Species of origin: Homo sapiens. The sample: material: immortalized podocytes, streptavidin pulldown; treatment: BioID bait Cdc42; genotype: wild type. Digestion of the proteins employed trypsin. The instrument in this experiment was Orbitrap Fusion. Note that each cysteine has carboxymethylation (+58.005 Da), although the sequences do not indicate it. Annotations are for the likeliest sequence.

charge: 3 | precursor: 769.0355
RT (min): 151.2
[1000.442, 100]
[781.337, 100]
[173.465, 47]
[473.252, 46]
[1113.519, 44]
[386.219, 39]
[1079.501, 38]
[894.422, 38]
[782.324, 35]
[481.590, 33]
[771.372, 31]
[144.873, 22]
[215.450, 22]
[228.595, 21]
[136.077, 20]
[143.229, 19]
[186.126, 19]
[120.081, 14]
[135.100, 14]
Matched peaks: Imm-F = 120.081, Imm-Y = 136.077, y3 = 386.219, y4 = 473.252, b6 = 771.372, y6 = 781.337, y7 = 894.422, b9 = 1000.442, y9 = 1079.501, b10 = 1113.519
Proposed peptide: (+27.99)-HLYTLDGGDIINALCFSPNR
Estimated probability: 0.30